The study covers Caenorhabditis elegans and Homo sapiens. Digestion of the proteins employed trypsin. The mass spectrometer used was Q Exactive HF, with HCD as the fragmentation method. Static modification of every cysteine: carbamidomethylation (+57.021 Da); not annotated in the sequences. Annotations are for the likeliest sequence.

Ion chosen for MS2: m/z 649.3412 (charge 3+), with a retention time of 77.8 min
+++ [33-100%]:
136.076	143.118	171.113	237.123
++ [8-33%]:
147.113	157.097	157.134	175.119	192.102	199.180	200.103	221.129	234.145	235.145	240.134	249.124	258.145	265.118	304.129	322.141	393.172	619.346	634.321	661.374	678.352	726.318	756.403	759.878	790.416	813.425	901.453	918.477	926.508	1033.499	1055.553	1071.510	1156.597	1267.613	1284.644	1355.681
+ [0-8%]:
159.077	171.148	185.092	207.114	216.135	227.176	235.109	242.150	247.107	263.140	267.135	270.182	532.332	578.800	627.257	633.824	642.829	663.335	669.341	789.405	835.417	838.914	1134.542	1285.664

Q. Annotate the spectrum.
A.
y1 +K	147.113
y2 +S	234.145
y6	619.346
y7 +H	756.403
y8 +G	813.425
y9 +L	926.508
y10 +E	1055.553
y11 +T	1156.597
y11^2+	578.800
y12 +Q	1284.644
y12^2+	642.829
y13 +A	1355.681
y13^2+	678.352
y14^2+ +Y	759.878
y16^2+ +GT	838.914
b2 +AV	171.113
b3 +V	270.182
b8	790.416
y2-18	216.135
y12-17	1267.613
y12-18^2+	633.824
y12-17^2+	634.321
y13-18^2+	669.341
a2	143.118
internal-VG	157.097
internal-GT	159.077
internal-AQ	200.103
internal-YA-28	207.114
internal-YA	235.109
internal-TY-28	237.123
internal-VGT-18	240.134
internal-TY-18	247.107
internal-VGT	258.145
internal-TY	265.118
internal-GTY-18	304.129
internal-GTY	322.141
immonium Y	136.076

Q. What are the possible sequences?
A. AVVGTYAQTELGHGTNLSK (very high, 99%)

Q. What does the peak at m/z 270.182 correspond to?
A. At m/z 270.182: b3, corresponding to the first 3 residues (AVV), charge 1+.

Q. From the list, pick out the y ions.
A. y1, y2, y6, y7, y8, y9, y10, y11, y12, y13, y14 and y16.

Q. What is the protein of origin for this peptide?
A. Acyl-coenzyme A oxidase (acox-1.6, Q93839, Caenorhabditis elegans), residues 141 to 159.